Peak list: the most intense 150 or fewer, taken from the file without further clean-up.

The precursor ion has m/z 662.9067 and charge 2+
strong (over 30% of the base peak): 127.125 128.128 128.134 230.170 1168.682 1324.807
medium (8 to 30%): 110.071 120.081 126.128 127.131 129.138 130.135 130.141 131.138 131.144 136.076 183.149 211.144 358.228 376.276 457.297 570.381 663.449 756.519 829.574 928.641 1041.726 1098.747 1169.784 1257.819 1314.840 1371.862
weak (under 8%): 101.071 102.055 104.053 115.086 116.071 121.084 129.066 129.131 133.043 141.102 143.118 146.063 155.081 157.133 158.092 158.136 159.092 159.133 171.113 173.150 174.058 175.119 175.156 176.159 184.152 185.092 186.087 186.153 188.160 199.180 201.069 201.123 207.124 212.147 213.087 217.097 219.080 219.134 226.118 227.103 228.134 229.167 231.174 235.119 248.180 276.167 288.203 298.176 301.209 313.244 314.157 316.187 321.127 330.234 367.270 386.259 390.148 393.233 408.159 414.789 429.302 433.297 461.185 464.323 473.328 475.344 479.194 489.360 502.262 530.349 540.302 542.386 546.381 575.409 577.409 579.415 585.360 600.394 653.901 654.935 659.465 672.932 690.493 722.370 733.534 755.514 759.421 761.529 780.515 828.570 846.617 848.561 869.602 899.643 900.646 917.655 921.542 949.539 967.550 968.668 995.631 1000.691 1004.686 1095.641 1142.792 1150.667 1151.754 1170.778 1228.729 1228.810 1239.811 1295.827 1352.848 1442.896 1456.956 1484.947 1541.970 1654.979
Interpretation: (ac)-MFSALK(tmt)K(tmt), 99%
Elemental formula: C56[13C]8H107N11[15N]2O14S; Precursor mass error: -0.1 ppm; Bonds covered: 6 of 6; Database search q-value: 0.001; From protein: Rab-like protein 6 (RABL6, Q3YEC7); Taxon: Homo sapiens; Residues the ladder does not order: none
Interpreted peaks: 376.276: y1; 733.534: y2; 846.617: y3; 917.655: y4; 1004.686: y5; 1151.754: y6; 174.058: b1; 321.127: b2; 408.159: b3; 479.194: b4; 949.539: b6; 899.643: y4-18; 390.148: b3-18; 461.185: b4-18; 146.063: a1; 921.542: a6; 653.901: parent-18^2+; 1324.807: parent; 104.053: Imm-M; 120.081: Imm-F; 230.170: cleaved tag; 126.128: tag reporter; 127.125: tag reporter; 127.131: tag reporter; 128.128: tag reporter; 128.134: tag reporter; 129.131: tag reporter; 129.138: tag reporter; 130.135: tag reporter; 130.141: tag reporter; 131.138: tag reporter; 131.144: tag reporter; 121.084: Imm-F M+1; 231.174: cleaved tag M+1; 900.646: y4-18 M+1

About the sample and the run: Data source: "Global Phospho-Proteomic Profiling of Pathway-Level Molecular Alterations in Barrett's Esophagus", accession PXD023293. Sample species: Homo sapiens. The sample: material: esophageal biopsy; multiplexed: Barrett's esophagus, paired adjacent normal and non-Barrett's control biopsies. The proteins had been digested by trypsin. Source instrument: Q Exactive HF-X. Fragment m/z values are singly charged equivalents where a charge could be assigned, and as recorded otherwise.